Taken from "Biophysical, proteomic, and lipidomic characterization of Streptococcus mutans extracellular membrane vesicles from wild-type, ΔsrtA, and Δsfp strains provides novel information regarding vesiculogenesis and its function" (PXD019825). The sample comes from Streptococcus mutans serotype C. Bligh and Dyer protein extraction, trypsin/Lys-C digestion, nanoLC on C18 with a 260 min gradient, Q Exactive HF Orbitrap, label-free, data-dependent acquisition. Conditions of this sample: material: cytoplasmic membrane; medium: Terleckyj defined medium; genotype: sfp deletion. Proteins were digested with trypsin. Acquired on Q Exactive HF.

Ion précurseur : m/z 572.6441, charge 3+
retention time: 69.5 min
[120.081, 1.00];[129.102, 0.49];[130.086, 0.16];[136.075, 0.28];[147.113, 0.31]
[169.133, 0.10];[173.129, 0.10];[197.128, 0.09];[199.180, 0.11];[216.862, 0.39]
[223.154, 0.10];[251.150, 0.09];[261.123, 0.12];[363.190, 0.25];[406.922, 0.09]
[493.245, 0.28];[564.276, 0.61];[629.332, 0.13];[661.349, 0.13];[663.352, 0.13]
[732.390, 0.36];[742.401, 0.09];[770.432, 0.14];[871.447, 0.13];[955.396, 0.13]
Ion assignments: 147.113 is y1, 363.190 is y3, 661.349 is y6, 732.390 is y7, 629.332 is b6, 742.401 is b7, 871.447 is b8, 129.102 is y1-H2O, 130.086 is y1-NH3, 173.129 is a2
Call: LSDKNALELANALSEK
P(correct): 0.90
Mods: none
Calculated mass: 1714.9101 Da
Share of listed intensity explained: 37%
Bond coverage: 7 of 15
Precursor neutral mass: 1714.910 Da